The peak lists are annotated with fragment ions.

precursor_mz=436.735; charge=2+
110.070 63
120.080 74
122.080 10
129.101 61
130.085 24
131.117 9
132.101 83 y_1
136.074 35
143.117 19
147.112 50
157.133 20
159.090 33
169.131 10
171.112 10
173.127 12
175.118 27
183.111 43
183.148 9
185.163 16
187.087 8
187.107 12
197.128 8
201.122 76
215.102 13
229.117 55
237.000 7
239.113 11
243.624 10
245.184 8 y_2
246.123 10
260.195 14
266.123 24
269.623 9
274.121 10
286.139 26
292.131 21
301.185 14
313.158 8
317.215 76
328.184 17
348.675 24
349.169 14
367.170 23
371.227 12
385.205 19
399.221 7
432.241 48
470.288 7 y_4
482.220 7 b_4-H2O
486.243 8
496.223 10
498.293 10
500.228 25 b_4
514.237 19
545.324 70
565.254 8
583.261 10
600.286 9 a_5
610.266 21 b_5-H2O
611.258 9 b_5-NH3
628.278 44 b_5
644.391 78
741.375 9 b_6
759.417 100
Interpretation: RMDPQLL
ID confidence: moderate, 75%
Lower-ranked matches: LDYYGLK via the M+1 peak - very weak, 5%
Neutral mass: 871.455 Da

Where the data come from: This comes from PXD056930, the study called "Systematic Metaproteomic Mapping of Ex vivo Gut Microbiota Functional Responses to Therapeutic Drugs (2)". The study tests how 312 therapeutic compounds affect the metaproteomes of six ex vivo cultured human gut microbiota, looking at functional redundancy and antimicrobial resistance proteins. This deposit holds two label-free runs from the drug-screen plates. Experimental condition: organism: human gut metagenome; material: feces (ex vivo cultured gut microbiota). For digestion, trypsin was used. Data were collected with HCD fragmentation on Orbitrap Exploris 480.